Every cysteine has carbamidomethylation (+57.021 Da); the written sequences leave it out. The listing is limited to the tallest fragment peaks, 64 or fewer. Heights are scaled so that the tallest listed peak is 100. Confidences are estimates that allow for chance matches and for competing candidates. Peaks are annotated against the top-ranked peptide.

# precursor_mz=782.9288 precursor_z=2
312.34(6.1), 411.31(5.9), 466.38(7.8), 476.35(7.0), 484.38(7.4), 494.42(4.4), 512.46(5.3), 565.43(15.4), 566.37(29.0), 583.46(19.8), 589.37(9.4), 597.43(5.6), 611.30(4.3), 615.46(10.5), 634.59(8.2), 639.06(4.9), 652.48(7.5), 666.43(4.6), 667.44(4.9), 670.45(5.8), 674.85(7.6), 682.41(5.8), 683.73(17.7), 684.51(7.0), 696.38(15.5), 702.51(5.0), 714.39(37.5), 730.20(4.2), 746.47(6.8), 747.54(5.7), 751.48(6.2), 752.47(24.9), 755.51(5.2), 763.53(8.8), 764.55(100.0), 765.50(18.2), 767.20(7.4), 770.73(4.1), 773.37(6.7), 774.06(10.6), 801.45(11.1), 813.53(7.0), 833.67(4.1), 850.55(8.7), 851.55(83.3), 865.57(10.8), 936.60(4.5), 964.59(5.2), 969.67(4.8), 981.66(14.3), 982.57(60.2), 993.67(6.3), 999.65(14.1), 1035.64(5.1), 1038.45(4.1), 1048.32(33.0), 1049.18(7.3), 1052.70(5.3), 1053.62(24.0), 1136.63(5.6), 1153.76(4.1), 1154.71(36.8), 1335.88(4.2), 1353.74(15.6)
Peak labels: y6 at 566.37, y7 +T at 667.44, y8 +P at 764.55, y9 +S at 851.55, y10 +M at 982.57, y11 +A at 1053.62, y12 +T at 1154.71, b3 +VVL at 312.34, b4 +V at 411.31, b5 +T at 512.46, b6 +A at 583.46, b7 +M at 714.39, b8 +S at 801.45, b10 +PT at 999.65, b14 at 1353.74, y8-H2O at 746.47, y10-H2O at 964.59, y11-H2O at 1035.64, y12-H2O at 1136.63, b5-H2O at 494.42, b6-H2O at 565.43, b7-H2O at 696.38, b10-H2O at 981.66, b14-H2O at 1335.88, a5 at 484.38, precursor-H2O++ at 774.06, y8 iso1 at 765.50
Putative IDs:
#1 VVLVTAMSPTPAGEGK[Label:13C(6)15N(2)] (near certain, 99%)
Mods: a heavy SILAC label on K16 | Molecular formula: C62[13C]6H117N15[15N]2O22S | Calculated monoisotopic mass: 1563.8422 Da | Bond coverage: 9 of 15 | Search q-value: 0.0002 | Order taken from the database: V1-L3, P11-E14, G15-K16

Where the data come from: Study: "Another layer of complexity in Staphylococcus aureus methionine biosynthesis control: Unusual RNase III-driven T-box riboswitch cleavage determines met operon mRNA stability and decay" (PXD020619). Sample species: Staphylococcus aureus subsp. aureus str. Newman. Protein cleavage by trypsin. Fragmentation was done with CID. Fragment m/z values are accurate only to about 0.5.